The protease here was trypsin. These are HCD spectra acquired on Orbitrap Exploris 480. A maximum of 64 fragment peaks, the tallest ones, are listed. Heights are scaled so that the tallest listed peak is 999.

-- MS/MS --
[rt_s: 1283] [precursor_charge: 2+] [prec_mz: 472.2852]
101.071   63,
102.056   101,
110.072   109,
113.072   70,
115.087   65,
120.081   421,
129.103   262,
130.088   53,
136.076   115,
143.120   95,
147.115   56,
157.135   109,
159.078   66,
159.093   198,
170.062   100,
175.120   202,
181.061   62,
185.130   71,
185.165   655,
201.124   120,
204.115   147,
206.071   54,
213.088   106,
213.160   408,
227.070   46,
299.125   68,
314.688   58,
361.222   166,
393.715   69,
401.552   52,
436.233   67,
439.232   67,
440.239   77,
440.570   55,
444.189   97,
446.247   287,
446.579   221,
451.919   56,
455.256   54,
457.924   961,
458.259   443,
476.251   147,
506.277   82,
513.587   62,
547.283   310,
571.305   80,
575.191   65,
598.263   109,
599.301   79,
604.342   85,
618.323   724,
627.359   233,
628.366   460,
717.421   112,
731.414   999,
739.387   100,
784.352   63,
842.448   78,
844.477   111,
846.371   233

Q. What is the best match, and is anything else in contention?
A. VLLAADVSR, confident, 99%

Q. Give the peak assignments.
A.
| m/z | ion |
|---|---|
| 175.120 | y1 |
| 185.165 | a2 |
| 213.160 | b2 |
| 361.222 | y3 |
| 476.251 | y4 |
| 547.283 | y5 |
| 618.323 | y6 |
| 731.414 | y7 |
| 844.477 | y8 |

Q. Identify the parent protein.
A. Putative pre-16S rRNA nuclease (SAMN02745219_02279, A0A1M6ICR1, Desulfofundulus thermosubterraneus), residues 107 to 115.

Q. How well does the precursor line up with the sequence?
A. Calculated m/z: 472.2822; error: +6.4 ppm.

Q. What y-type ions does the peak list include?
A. y1, y3, y4, y5, y6, y7 and y8.